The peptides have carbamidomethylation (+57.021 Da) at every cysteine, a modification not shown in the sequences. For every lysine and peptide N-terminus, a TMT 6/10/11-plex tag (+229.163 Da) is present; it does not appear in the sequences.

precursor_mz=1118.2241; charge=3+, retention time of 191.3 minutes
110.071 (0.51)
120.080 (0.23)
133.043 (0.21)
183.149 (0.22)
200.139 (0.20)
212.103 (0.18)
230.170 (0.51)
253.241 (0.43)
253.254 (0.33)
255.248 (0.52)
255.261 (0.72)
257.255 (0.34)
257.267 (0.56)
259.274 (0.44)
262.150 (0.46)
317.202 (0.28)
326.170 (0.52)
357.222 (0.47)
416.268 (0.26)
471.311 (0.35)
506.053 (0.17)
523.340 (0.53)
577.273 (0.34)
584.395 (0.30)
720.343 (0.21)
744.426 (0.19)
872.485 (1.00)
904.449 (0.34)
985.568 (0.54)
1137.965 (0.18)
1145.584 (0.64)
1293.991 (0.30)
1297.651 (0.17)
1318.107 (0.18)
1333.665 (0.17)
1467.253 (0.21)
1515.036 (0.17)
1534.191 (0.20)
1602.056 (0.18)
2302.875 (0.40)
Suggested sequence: IQLCQLCPLDFITSEEGATNINACTVR
ID confidence: strong, 90%
Other possibilities: none found
Molecular formula: C139[13C]4H235N38[15N]O47S3; Explained intensity: 32%; Bonds covered: 6 of 26; Protein: Uncharacterized protein (MGAL_10B058600, A0A8B6F3H4); Location: 1504-1530; Organism: Mytilus galloprovincialis; Measured neutral mass: 3351.650 Da
Assignments:
F immonium: 120.080
C(cam) immonium: 133.043
intact tag: 230.170
internal PLD: 326.170
y(3)-H2O: 357.222
b(2): 471.311
b(3): 584.395
y(6): 720.343
b(4): 744.426
b(5): 872.485
b(6): 985.568

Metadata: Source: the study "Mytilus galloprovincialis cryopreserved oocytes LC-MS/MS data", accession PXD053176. Organism: Mytilus galloprovincialis. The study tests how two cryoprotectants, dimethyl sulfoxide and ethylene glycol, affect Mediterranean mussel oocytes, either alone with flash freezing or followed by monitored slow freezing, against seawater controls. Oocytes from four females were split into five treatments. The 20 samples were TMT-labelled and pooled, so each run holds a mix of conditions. Experimental condition: material: oocytes; multiplexed conditions: seawater control, DMSO 1.5 M, ethylene glycol 1.5 M, each cryoprotectant with flash freezing or monitored slow freezing; fraction: 5. The proteins had been digested by trypsin. Analysis was carried out on LTQ Orbitrap Elite.